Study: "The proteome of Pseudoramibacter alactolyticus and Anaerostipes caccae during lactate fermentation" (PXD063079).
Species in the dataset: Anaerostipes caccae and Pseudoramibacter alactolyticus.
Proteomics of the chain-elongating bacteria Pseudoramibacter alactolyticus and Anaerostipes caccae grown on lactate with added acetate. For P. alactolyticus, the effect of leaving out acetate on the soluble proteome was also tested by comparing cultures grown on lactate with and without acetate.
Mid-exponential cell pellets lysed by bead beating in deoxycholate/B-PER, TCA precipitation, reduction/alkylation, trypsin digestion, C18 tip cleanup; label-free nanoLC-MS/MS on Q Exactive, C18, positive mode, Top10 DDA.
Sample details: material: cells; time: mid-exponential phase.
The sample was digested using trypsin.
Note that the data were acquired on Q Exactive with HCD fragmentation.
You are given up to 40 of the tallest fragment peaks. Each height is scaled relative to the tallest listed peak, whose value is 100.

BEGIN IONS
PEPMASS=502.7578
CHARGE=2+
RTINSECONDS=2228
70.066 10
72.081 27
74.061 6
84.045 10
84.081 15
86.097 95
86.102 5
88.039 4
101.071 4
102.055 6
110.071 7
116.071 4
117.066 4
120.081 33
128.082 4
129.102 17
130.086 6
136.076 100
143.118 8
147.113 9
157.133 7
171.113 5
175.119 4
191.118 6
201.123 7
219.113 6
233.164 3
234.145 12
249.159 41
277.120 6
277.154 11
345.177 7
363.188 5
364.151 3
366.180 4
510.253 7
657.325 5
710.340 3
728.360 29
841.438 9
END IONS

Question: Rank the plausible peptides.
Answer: YLAFFESK (confidence 99%)

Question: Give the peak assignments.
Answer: 136.076: imm Y, 86.097: imm L/I, 249.159: a2, 120.081: imm F, 728.360: y6, 129.102: y1-H2O, 84.081: imm K-NH3, 234.145: y2, 277.154: b2, 84.045: imm E-H2O, 147.113: y1, 841.438: y7, 345.177: y3-H2O, 510.253: y4, 277.120: internal-FE, 102.055: imm E, 191.118: internal-AF-CO, 130.086: y1-NH3, 219.113: internal-AF, 363.188: y3, 657.325: y5, 366.180: internal-AFF, 364.151: internal-FES, 710.340: y6-H2O

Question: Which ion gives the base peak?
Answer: Ion imm Y is the peak at m/z 136.076: the immonium ion of tyrosine.

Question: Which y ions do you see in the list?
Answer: y1, y2, y3, y4, y5, y6 and y7.

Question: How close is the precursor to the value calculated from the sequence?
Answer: That is an error of -0.4 ppm, since the calculated m/z is 502.7580.